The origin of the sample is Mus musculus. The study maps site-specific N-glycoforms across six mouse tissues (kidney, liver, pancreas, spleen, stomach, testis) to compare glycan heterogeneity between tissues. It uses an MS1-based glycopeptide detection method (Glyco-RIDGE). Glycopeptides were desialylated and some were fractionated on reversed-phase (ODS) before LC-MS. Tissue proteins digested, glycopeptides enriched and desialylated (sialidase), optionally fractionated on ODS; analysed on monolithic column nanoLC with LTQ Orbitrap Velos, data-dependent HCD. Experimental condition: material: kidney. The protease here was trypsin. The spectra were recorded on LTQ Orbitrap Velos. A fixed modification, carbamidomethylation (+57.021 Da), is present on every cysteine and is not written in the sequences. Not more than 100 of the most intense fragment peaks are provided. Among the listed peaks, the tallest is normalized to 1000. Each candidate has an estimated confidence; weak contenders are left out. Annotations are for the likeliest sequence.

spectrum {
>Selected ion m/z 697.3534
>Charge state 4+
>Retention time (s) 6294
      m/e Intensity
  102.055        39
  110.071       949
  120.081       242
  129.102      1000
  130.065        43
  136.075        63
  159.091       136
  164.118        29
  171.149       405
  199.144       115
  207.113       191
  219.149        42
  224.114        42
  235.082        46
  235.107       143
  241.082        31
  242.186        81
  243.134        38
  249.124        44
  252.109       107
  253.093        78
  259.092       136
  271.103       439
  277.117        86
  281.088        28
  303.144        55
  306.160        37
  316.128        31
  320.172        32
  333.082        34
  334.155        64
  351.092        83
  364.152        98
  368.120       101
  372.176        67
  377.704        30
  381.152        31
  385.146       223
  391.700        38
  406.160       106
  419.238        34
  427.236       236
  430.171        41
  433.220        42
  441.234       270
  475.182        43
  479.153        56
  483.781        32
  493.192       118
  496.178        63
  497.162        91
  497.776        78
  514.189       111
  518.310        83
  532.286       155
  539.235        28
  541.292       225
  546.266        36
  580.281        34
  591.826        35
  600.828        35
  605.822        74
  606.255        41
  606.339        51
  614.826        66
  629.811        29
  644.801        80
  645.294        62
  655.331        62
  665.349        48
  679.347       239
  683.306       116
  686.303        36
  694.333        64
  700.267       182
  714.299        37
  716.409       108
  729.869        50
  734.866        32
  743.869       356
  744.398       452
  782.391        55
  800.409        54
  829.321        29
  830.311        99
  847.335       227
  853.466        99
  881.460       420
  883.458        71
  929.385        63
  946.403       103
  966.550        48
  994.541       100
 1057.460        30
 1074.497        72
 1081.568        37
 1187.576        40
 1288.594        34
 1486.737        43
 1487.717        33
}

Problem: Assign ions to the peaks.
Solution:
271.103 → y(2)
385.146 → y(3)
514.189 → y(4)
700.267 → y(5)
847.335 → y(6)
946.403 → y(7)
1074.497 → y(8)
1187.576 → y(9)
199.144 → b(2)
518.310 → b(4)
744.398 → b(6)
881.460 → b(7)
441.234 → b(7)^2
994.541 → b(8)
497.776 → b(8)^2
1081.568 → b(9)
541.292 → b(9)^2
614.826 → b(10)^2
679.347 → b(11)^2
1486.737 → b(12)
743.869 → b(12)^2
800.409 → b(13)^2
253.093 → y(2)-H2O
368.120 → y(3)-NH3
496.178 → y(4)-H2O
497.162 → y(4)-NH3
829.321 → y(6)-H2O
830.311 → y(6)-NH3
929.385 → y(7)-NH3
532.286 → b(9)-H2O^2
605.822 → b(10)-H2O^2
734.866 → b(12)-H2O^2
171.149 → a(2)
716.409 → a(6)
853.466 → a(7)
966.550 → a(8)
207.113 → internal SF-CO
224.114 → internal NH-CO
235.107 → internal SF
241.082 → internal EE-H2O
242.186 → internal LK
243.134 → internal EL
249.124 → internal FE-CO
252.109 → internal NH
259.092 → internal EE
277.117 → internal FE
306.160 → internal FW-CO
316.128 → internal WE
320.172 → internal YR
334.155 → internal FW
364.152 → internal SFE
372.176 → internal EEL
381.152 → internal ENH
406.160 → internal FEE
419.238 → internal VYR
430.171 → internal WEN
433.220 → internal VFW
493.192 → internal SFEE
546.266 → internal YRPE
102.055 → immonium E
110.071 → immonium H
120.081 → immonium F
136.075 → immonium Y
159.091 → immonium W

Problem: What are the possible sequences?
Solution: VVYRPEHISFEELLKVFWENHD (prob. 99%)

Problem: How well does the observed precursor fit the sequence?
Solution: The error is -0.7 ppm relative to the theoretical m/z of 697.3539.

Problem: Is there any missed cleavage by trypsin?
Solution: The count is 1, after K15.

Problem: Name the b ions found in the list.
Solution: b2, b4, b6, b7, b8, b9, b10, b11, b12 and b13.